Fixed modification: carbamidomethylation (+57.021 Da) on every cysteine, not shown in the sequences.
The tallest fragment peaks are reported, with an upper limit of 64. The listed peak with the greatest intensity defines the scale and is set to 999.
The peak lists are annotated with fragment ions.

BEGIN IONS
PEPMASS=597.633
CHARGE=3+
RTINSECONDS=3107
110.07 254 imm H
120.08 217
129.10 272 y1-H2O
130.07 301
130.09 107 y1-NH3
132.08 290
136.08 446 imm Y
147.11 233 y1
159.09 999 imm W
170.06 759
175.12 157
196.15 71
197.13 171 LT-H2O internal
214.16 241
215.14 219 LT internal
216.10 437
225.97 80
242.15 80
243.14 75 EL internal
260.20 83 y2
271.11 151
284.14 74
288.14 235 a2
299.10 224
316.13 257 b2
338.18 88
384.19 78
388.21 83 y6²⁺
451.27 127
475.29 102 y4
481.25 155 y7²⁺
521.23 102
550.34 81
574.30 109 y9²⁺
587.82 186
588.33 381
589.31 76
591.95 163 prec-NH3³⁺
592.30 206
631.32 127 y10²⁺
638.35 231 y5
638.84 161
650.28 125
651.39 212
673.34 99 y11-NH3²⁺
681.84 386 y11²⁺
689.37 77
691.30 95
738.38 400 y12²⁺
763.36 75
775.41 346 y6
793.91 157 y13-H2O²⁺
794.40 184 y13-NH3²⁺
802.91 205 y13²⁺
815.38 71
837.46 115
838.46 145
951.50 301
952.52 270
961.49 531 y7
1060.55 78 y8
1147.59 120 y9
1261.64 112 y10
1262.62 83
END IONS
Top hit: WELTNSVWHYTNLK, 99%
Mods: none; Bonds covered: 12 of 13; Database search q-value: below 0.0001; Organism: Scophthalmus maximus; Measured neutral mass: 1789.877 Da
Apparently also in the isolation window: QINWTVLYR, charge 2, m/z 596.83; its peaks: 175.12 is y1, 242.15 is b2, 338.18 is y2, 451.27 is y3, 550.34 is y4, 837.46 is y6, 951.50 is y7

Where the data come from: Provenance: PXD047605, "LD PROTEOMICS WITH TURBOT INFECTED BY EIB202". Species of origin: Scophthalmus maximus. Conditions of this sample: material: liver lipid droplets; time: 48 hours post-injection; treatment: PBS injection (control). The peptides come from proteins digested with trypsin. Mass spectrometer Q Exactive HF, fragmentation HCD.